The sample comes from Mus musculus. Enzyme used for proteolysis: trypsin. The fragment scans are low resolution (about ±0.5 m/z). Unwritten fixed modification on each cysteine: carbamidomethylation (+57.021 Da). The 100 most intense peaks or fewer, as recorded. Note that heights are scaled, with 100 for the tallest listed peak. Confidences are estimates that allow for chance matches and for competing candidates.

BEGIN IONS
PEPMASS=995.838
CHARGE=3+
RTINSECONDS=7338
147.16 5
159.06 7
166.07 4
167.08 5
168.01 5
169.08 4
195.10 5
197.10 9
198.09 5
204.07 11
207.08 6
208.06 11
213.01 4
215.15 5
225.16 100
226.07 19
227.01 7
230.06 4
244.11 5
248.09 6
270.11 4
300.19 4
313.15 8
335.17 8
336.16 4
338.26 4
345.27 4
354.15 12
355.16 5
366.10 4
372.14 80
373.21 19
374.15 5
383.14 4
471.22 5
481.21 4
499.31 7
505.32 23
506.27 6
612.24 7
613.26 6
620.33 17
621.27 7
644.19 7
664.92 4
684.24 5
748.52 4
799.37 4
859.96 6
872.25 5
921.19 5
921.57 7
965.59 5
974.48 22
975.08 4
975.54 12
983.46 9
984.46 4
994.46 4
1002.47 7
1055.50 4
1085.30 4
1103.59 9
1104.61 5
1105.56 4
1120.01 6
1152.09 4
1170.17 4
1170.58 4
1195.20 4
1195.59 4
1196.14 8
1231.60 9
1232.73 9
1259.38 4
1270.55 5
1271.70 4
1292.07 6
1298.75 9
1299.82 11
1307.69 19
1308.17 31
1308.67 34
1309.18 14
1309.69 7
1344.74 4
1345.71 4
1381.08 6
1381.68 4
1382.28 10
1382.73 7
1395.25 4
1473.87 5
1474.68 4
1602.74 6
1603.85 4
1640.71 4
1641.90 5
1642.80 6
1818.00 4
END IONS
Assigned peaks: 147.16 is y1, 248.09 is y2, 335.17 is y3, 505.32 is y5, 620.33 is y6, 974.48 is y9, 1103.59 is y10, 1231.60 is y11, 1344.74 is y12, 1473.87 is y13, 1602.74 is y14, 1195.20 is y20 2+, 1259.38 is y21 2+, 1308.17 is y22 2+, 225.16 is b2, 372.14 is b3, 684.24 is b6, 983.46 is b8, 1270.55 is b10, 1641.90 is b13, 1298.75 is y22-H2O 2+, 207.08 is b2-H2O, 208.06 is b2-NH3, 354.15 is b3-H2O, 197.10 is a2, 159.06 is imm(W), 373.21 is b3 isotope, 506.27 is y5 isotope, 621.27 is y6 isotope, 984.46 is b8 isotope, 1104.61 is y10 isotope, 1232.73 is y11 isotope, 1271.70 is b10 isotope, 1345.71 is y12 isotope, 1474.68 is y13 isotope, 1603.85 is y14 isotope, 1642.80 is b13 isotope
Sequences that fit:
  SHFPQSWLWTIEELKEPEKN[Deamidated]GISTK (95%)
Monoisotopic mass: 2984.4920 Da; Matched intensity: 55%; Protein's organism: Mus musculus; Precursor neutral mass: 2984.492 Da; Order taken from the database: S1-H2, W7-L8, W9-T10, P17-K19, G21-I22